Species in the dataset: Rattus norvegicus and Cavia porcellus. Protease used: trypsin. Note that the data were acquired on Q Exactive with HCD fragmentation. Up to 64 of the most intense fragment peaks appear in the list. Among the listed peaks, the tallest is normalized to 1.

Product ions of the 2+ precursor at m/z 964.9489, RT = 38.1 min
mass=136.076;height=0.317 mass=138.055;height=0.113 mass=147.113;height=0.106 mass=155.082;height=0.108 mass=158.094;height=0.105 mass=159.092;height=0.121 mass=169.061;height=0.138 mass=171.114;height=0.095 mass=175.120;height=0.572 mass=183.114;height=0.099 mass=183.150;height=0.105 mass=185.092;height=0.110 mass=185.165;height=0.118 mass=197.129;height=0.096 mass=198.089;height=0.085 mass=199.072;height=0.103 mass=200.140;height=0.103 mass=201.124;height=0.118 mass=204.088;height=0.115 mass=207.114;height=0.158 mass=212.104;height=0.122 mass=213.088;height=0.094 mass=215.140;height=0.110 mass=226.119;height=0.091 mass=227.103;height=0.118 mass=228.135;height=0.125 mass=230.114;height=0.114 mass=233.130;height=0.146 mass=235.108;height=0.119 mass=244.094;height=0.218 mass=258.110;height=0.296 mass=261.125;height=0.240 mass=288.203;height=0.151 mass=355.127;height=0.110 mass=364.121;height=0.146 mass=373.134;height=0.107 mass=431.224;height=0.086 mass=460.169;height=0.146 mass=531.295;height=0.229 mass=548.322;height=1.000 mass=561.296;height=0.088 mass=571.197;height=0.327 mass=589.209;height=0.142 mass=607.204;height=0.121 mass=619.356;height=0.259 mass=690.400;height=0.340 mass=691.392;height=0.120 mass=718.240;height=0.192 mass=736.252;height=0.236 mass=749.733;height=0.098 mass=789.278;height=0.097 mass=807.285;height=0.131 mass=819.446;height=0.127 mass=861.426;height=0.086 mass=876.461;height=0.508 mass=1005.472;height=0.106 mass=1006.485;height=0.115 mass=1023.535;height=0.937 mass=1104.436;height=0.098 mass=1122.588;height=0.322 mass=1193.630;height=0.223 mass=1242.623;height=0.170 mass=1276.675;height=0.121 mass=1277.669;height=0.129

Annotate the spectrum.
y(1) +R at 175.120, y(2) +L at 288.203, y(4) +PY at 548.322, y(5) +A at 619.356, y(6) +A at 690.400, y(7) +E at 819.446, y(8) +G at 876.461, y(9) +F at 1023.535, y(10) +V at 1122.588, y(11) +A at 1193.630, b(3) +(ac)-SGA at 258.110, b(4) +D at 373.134, b(5) +S at 460.169, b(6) +E at 589.209, b(7) +M(ox) at 736.252, b(8) +A at 807.285, y(1)-NH3 at 158.094, y(4)-NH3 at 531.295, y(9)-NH3 at 1006.485, y(12)-CH4SO at 1276.675, b(2)-H2O at 169.061, b(4)-H2O at 355.127, b(6)-H2O at 571.197, b(7)-H2O at 718.240, b(8)-H2O at 789.278, a(3) at 230.114, int. AV at 171.114, int. PY-CO at 233.130, int. GAD at 244.094, int. PY at 261.125, int. SEM(ox) at 364.121, imm. Y at 136.076, y(12)-CH4SO M+1 at 1277.669

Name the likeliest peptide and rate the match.
(ac)-SGADSEM(ox)AVFGEAAPYLR, very strong, 99%

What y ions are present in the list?
y1, y2, y4, y5, y6, y7, y8, y9, y10 and y11.

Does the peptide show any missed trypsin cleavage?
The peptide contains none.

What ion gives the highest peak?
mz=548.322; ion=y(4); description=the last 4 residues (PYLR), charge 1+